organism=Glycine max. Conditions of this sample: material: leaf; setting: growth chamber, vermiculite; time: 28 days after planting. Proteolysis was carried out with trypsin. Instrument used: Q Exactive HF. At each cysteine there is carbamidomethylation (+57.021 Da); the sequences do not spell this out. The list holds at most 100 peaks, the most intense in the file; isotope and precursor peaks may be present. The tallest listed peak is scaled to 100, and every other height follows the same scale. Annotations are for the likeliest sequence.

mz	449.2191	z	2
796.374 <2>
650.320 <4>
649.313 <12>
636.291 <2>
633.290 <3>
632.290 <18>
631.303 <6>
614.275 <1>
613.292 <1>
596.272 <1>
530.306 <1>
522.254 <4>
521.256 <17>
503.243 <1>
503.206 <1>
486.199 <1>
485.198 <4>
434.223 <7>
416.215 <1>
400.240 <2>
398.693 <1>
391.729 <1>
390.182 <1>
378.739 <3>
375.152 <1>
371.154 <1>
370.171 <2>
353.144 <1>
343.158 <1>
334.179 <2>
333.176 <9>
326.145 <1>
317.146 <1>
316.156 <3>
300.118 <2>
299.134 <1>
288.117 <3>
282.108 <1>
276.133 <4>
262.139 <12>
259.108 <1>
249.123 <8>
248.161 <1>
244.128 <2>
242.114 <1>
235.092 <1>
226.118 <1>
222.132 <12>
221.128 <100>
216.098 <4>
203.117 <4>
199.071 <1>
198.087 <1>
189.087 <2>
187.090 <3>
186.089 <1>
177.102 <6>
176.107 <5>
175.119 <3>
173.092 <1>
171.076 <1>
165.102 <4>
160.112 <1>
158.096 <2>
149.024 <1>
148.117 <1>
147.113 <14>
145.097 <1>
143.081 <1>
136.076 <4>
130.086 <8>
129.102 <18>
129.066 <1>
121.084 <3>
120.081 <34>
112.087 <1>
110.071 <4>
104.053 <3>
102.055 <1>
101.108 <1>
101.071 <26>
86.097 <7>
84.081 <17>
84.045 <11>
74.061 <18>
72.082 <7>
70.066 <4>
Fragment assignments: a1 74.061 | immonium Q-NH3 84.045 | immonium K-NH3 84.081 | immonium Q 101.071 | immonium K 101.108 | immonium F 120.081 | immonium F isotope 121.084 | y1-H2O 129.102 | y1-NH3 130.086 | internal-TA-CO 145.097 | y1 147.113 | y1 isotope 148.117 | internal-ST-H2O 171.076 | internal-TA 173.092 | internal-ST 189.087 | internal-QS-H2O 198.087 | internal-QS 216.098 | a2 221.128 | a2 isotope 222.132 | y2-H2O 244.128 | b2 249.123 | y2 262.139 | internal-FQ 276.133 | internal-TAD 288.117 | internal-QST-H2O 299.134 | internal-QST 317.146 | y3 333.176 | y3 isotope 334.179 | internal-STAD 375.152 | y7-NH3++ 390.182 | y7++ 398.693 | y4-H2O 416.215 | y4 434.223 | y5-H2O 503.243 | y5 521.256 | y6-H2O 631.303 | y6-NH3 632.290 | y6-NH3 isotope 633.290 | b6 636.291 | y6 649.313 | y6 isotope 650.320 | y7 796.374
Proposed sequence: TFQSTADK [very high, 99%]
Modifications: none
Formula: C38H60N10O15
Matched intensity: 80%
Cleavages seen: 7 of 7
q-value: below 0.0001
Protein's organism: Glycine max
Observed mass: 896.424 Da
Stretches of unproven order: none